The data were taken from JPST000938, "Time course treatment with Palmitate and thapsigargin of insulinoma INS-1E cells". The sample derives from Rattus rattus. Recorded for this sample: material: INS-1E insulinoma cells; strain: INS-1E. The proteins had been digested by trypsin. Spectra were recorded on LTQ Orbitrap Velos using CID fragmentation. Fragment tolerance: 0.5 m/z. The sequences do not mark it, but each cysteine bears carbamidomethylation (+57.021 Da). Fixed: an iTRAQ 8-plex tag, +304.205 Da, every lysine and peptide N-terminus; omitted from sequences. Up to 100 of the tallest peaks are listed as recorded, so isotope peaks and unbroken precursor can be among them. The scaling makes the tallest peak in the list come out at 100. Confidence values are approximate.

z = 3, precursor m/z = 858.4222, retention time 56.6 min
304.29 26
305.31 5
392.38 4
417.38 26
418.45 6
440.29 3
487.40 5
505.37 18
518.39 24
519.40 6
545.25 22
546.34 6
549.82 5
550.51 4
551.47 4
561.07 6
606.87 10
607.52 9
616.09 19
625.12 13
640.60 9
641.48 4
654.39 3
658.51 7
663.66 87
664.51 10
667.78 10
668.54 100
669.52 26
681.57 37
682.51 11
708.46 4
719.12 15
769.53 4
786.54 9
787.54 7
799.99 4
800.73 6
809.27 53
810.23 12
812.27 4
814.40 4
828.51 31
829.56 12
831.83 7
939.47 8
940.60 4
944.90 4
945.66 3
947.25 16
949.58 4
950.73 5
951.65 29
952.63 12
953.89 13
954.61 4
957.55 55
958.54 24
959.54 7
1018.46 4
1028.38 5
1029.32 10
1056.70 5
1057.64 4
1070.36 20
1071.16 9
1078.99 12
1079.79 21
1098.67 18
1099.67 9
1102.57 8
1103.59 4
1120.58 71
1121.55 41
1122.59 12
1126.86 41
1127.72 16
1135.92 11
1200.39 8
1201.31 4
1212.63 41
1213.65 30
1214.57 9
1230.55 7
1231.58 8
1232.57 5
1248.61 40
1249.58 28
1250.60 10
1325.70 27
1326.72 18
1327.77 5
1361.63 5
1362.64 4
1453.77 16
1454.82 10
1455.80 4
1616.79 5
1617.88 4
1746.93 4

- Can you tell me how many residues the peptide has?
  Number of residues: 18.

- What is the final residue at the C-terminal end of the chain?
  Arginine (R).

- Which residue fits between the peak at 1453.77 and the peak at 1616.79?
  The interval measures 163.02 and matches tyrosine (Y), residue mass 163.06.

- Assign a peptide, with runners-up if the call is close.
  SLYPADFNIQYEM[Oxidation]YTIER [0.99]

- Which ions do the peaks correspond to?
  304.29: y2, 392.38: b1, 417.38: y3, 418.45: y3 M+1, 487.40: b2-18, 505.37: b2, 518.39: y4, 519.40: y4 M+1, 561.07: y8^2+, 616.09: y9-18^2+, 625.12: y9^2+, 640.60: a3, 663.66: b9^2+, 668.54: b3, 669.52: b3 M+1, 681.57: y5 or y10^2+, 799.99: b11-18^2+, 809.27: b11^2+, 812.27: y12^2+, 828.51: y6, 829.56: y6 M+1, 939.47: y7-18, 947.25: b13^2+, 951.65: b6, 952.63: b6 M+1, 953.89: y15^2+, 957.55: y7, 958.54: y7 M+1, 1070.36: b15-18^2+, 1078.99: b15^2+, 1098.67: b7, 1099.67: b7 M+1, 1102.57: y8-18, 1120.58: y8, 1121.55: y8 M+1, 1126.86: b16-18^2+, 1135.92: b16^2+, 1200.39: b17^2+, 1212.63: b8, 1213.65: b8 M+1, 1248.61: y9, 1249.58: y9 M+1, 1325.70: b9, 1326.72: b9 M+1, 1361.63: y10, 1362.64: y10 M+1, 1453.77: b10, 1454.82: b10 M+1, 1616.79: b11, 1617.88: b11 M+1

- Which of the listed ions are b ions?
  b1, b2, b3, b6, b7, b8, b9, b10, b11, b13, b15, b16 and b17.

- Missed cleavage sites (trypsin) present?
  It has none.

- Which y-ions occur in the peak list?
  y2, y3, y4, y6, y7, y8, y9, y10, y12 and y15.

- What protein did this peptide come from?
  Integrator complex subunit 10 (Ints10, A0ABK0M081, Rattus norvegicus), residues 87 to 104.